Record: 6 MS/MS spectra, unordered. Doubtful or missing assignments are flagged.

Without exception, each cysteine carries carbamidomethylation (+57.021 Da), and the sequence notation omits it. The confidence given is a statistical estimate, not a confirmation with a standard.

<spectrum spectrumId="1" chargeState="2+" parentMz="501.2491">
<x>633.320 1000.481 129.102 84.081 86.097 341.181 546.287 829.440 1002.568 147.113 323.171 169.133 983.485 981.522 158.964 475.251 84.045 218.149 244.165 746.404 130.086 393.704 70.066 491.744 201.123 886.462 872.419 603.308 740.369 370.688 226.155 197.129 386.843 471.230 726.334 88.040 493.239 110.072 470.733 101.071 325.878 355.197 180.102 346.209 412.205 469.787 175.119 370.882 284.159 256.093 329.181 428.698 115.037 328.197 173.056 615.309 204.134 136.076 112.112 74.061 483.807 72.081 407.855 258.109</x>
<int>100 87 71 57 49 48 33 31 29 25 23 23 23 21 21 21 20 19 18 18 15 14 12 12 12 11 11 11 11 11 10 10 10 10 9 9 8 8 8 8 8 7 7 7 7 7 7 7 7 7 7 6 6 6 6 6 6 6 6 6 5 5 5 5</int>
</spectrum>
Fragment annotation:
147.113 y1
218.149 y2
346.209 y3
475.251 y4
546.287 y5
633.320 y6
746.404 y7
829.440 y8
886.462 y9
173.056 b2
256.093 b3
129.102 y1-H2O
130.086 y1-NH3
201.123 y2-NH3
328.197 y3-H2O
329.181 y3-NH3
615.309 y6-H2O
88.040 a1
284.159 internal T(-h2o)LS
341.181 internal GT(-h2o)LS
355.197 internal T(-h2o)LSA
84.045 immonium E-H2O
84.081 immonium K-NH3
86.097 immonium L/I
101.071 immonium Q
Ranking: {"DGT(-h2o)LSAEQAK": "very likely, 90%"}
Calculated monoisotopic mass: 1000.4825 Da | Intensity explained: 55% | Organism: Nitrososphaera viennensis

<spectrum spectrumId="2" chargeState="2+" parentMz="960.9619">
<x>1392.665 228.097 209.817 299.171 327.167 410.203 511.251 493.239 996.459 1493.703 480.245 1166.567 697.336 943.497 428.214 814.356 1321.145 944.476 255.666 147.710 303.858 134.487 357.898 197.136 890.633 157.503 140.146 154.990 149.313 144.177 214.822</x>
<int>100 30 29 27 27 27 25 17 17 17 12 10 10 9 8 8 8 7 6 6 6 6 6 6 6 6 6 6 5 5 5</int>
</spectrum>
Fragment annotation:
480.245 y4
996.459 y9
1166.567 y11
1392.665 y13
1493.703 y14
228.097 b3
327.167 b4
428.214 b5
410.203 b5-H2O
511.251 b6-H2O
299.171 a4
Ranking: {"(+26)-SGGVTTPEGISSQDVAFDK": "long shot, 35%"}

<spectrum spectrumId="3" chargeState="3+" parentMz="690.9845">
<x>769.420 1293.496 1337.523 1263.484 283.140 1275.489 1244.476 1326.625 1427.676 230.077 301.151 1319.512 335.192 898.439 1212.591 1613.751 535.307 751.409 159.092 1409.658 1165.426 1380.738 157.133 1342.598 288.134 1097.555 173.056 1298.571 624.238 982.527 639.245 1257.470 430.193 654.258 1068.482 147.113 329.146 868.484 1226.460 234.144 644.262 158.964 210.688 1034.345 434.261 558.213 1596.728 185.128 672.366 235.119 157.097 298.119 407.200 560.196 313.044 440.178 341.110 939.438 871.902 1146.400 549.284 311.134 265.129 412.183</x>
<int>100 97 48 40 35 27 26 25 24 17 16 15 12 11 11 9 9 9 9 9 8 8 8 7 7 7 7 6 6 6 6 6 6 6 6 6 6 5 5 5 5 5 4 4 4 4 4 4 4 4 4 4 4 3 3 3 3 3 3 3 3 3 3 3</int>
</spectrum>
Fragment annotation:
147.113 y1
234.144 y2
335.192 y3
434.261 y4
535.307 y5
672.366 y6
769.420 y7
868.484 y8
982.527 y9
1097.555 y10
549.284 y10++
1212.591 y11
1326.625 y12
1427.676 y13
1613.751 y14
871.902 y15++
173.056 b2
230.077 b3
329.146 b4
644.262 b6
159.092 y3-H2O++
751.409 y7-H2O
1409.658 y13-H2O
1596.728 y14-NH3
311.134 b4-H2O
440.178 b5-H2O
301.151 a4
Ranking: {"GDGVEWTNN(deam)DNVPHTVTSK": "very likely, 85%", "GDGVEWTN(deam)NDNVPHTVTSK": "long shot, 15%"}
Localization is not certain.
Calculated monoisotopic mass: 2069.9290 Da | Intensity explained: 42% | Organism: Nitrososphaera viennensis

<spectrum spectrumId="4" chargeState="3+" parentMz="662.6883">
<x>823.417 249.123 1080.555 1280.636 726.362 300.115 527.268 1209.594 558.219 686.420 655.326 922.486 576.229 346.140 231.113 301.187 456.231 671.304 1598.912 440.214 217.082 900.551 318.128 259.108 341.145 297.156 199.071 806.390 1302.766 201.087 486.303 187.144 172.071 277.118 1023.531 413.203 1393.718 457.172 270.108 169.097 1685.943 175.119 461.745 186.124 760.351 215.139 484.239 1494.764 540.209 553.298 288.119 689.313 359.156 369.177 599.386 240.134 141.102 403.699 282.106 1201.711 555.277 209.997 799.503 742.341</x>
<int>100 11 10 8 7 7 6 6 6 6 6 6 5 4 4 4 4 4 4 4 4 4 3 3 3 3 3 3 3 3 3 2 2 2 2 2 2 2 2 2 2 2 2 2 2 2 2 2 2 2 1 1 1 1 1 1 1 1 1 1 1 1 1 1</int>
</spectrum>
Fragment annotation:
301.187 y3
486.303 y5
599.386 y6
686.420 y7
799.503 y8
900.551 y9
1201.711 y12
1302.766 y13
1598.912 y16
1685.943 y17
172.071 b2
186.124 y2-H2O
Ranking: {"NGESPAQTSTITISIGKPGK": "very likely, 90%"}
Calculated monoisotopic mass: 1985.0429 Da | Intensity explained: 11% | Organism: Nitrososphaera viennensis | Specificity: one end was not made by the enzyme

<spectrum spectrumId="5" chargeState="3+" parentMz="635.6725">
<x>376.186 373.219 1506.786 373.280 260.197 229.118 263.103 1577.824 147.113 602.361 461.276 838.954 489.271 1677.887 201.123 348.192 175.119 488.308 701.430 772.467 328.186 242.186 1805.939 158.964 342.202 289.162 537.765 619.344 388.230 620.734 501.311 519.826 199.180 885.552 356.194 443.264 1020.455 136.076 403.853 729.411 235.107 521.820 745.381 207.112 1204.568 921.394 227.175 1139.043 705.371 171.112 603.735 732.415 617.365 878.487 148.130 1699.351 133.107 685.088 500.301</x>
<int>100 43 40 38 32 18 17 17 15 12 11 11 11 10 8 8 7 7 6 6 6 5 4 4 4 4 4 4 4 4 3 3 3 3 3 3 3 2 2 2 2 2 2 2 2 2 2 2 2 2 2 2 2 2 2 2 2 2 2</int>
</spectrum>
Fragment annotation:
175.119 y1
289.162 y2
388.230 y3
501.311 y4
602.361 y5
701.430 y6
772.467 y7
885.552 y8
705.371 y14++
1506.786 y15
1577.824 y16
838.954 y17++
1805.939 y18
229.118 b2
328.186 b3
921.394 b10
1020.455 b11
745.381 y15-NH3++
201.123 a2
Ranking: {"VEVAPGDGSSVLAVTLVNR and a sodium ion in place of a proton (+21.982 Da), position not fixed by the fragments": "very likely, 90%"}
Organism: Nitrososphaera viennensis

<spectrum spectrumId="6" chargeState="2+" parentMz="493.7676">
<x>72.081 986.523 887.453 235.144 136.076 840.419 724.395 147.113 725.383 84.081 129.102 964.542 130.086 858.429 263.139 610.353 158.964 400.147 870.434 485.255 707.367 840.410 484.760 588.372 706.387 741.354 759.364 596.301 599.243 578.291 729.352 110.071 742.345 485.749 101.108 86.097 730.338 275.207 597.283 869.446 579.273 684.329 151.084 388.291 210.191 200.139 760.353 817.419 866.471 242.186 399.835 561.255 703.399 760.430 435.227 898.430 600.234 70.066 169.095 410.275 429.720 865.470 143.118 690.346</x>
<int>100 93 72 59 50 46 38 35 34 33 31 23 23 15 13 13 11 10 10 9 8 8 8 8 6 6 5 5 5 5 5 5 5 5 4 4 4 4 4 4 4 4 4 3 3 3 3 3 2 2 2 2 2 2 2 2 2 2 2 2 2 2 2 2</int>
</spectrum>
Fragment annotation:
147.113 y1
275.207 y2
388.291 y3
610.353 y5
724.395 y6
887.453 y7
263.139 b2
599.243 b5
840.419 b7
129.102 y1-H2O
130.086 y1-NH3
706.387 y6-H2O
707.367 y6-NH3
869.446 y7-H2O
870.434 y7-NH3
435.227 y7-H2O++
235.144 a2
484.760 precursor-H2O++
485.255 precursor-NH3++
986.523 precursor
242.186 internal LK
72.081 immonium V
84.081 immonium K-NH3
86.097 immonium L/I
101.108 immonium K
136.076 immonium Y
Ranking: {"VYNAELKK with a sodium ion in place of a proton (+21.982 Da); the site is not settled": "very likely, 90%"}
Organism: Nitrososphaera viennensis

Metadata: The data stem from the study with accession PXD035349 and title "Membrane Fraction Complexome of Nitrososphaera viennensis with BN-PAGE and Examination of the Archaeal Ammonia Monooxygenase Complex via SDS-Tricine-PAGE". The analysed material came from Nitrososphaera viennensis EN76. Membrane fractions were isolated by ultracentrifugation, solubilised with DDM and separated by 3-12% BN-PAGE or 15% SDS-Tricine-PAGE. Gel bands were reduced, alkylated and digested with trypsin, chymotrypsin or GluC, then desalted on C18 StageTips. Analysis by nanoLC-MS/MS on a Q Exactive HF-X with HCD. The sample was digested using trypsin. Multiply charged fragments may be listed at their singly charged m/z, since the data were charge-deconvoluted.